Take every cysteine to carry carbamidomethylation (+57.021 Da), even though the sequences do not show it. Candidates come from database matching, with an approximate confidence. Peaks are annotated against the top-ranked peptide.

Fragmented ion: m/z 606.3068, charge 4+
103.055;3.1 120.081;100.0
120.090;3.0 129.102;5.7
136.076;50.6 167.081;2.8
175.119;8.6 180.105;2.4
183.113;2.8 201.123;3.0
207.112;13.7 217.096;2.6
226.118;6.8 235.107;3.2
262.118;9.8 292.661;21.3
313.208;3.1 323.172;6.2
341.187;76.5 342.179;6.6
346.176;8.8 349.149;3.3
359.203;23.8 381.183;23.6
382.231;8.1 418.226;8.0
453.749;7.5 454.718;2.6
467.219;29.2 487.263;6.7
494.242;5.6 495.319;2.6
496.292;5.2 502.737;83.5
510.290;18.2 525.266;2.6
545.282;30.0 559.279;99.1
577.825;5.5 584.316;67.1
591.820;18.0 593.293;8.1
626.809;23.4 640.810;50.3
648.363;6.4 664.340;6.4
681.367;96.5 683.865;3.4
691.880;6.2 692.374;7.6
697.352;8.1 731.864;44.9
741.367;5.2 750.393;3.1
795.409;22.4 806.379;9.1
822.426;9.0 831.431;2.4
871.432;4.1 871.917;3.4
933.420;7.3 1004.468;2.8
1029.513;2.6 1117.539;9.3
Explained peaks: y1 = 175.119; y3 = 359.203; y3^2 = 180.105; y4 = 487.263; y5 = 584.316; y5^2 = 292.661; y6 = 681.367; y6^2 = 341.187; y7 = 795.409; y9 = 1029.513; b2 = 313.208; b4 = 593.293; b8^2 = 467.219; b9 = 1004.468; b9^2 = 502.737; b10^2 = 559.279; b11^2 = 640.810; b12^2 = 697.352; b15^2 = 871.432; y3-NH3 = 342.179; y6-NH3 = 664.340; b3-H3PO4 = 382.231; b4-H3PO4 = 495.319; b8-H3PO4^2 = 418.226; b9-H3PO4^2 = 453.749; b10-H3PO4^2 = 510.290; b11-H3PO4^2 = 591.820; b12-H3PO4^2 = 648.363; b13-H3PO4^2 = 691.880; b13-H2O^2 = 731.864; internal LS-H2O = 183.113; internal LS = 201.123; internal SF-CO = 207.112; internal SF-H2O = 217.096; internal PQ = 226.118; internal SF = 235.107; internal FN = 262.118; internal PPQ = 323.172; internal SFN = 349.149; internal PAGDAL = 525.266; immonium F = 120.081; immonium Y = 136.076
Sequences that fit:
1. RRS[+79.9663]LPAGDALYLSFNPPQPSR, 99%
Mods: phosphorylation on S3; Molecular formula: C104H165N32O33P; Theoretical neutral mass: 2421.1954 Da; Precursor error: +1.1 ppm; Cleavages seen: 13 of 20; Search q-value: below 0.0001; From protein: Rho guanine nucleotide exchange factor 2 (ARHGEF2, Q92974); Protein's organism: Homo sapiens; Precursor neutral mass: 2421.198 Da

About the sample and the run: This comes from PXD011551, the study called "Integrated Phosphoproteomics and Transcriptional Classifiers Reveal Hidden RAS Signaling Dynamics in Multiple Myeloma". The origin of the sample is Homo sapiens. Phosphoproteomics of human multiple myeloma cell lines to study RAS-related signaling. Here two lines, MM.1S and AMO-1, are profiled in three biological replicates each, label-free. The sample: health: multiple myeloma; strain: AMO-1; extract: phosphopeptide enrichment (Fe3+-IMAC). The protease used was trypsin. The instrument in this experiment was Q Exactive Plus; ions were fragmented by HCD.